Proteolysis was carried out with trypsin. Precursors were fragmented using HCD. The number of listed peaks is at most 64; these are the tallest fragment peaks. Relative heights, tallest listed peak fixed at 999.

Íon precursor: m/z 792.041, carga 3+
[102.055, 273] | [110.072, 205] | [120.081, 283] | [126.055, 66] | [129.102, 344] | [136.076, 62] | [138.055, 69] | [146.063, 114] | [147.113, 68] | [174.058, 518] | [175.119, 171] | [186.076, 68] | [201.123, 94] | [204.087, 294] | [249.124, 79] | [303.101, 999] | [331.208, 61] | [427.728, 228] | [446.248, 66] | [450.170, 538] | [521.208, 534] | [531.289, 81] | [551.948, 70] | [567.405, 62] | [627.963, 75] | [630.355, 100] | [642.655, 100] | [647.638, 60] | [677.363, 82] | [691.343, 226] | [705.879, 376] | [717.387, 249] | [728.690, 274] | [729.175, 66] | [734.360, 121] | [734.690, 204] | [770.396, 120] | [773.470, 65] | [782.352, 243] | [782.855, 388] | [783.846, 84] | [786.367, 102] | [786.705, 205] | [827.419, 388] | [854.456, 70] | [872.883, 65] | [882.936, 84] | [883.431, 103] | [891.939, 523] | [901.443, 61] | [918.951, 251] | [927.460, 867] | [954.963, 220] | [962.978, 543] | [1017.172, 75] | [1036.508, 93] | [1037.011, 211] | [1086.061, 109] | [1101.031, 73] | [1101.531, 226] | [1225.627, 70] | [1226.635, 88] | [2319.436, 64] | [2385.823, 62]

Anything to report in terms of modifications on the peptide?
Yes. Modification entry: acetylation on the N-terminus.

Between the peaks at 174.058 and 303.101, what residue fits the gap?
Gap of 129.043 observed, consistent with residue mass 129.043 for glutamate (E).

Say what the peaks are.
y1 at 175.119 | y3 at 331.208 | y5 at 531.289 | y6 at 630.355 | y7 at 717.387 | y8 at 854.456 | y8++ at 427.728 | y13 at 1225.627 | y14++ at 677.363 | y15++ at 705.879 | y16++ at 770.396 | y17++ at 827.419 | y18++ at 891.939 | y19++ at 927.460 | y20++ at 962.978 | y21++ at 1036.508 | y21+++ at 691.343 | y22++ at 1101.031 | y22+++ at 734.360 | b1 at 174.058 | b2 at 303.101 | b3 at 450.170 | b4 at 521.208 | b17++ at 872.883 | y18-H2O++ at 882.936 | y18-NH3++ at 883.431 | y19-NH3++ at 918.951 | a1 at 146.063 | precursor-NH3+++ at 786.367 | immonium E at 102.055 | immonium H at 110.072 | immonium F at 120.081 | y22+++ M+1 at 734.690 | precursor-NH3+++ M+1 at 786.705 | y21++ M+1 at 1037.011 | y13 M+1 at 1226.635

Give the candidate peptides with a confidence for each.
[Acetyl]-MEFAAENEGKSGGGLHSVAEGVR - confident, 99%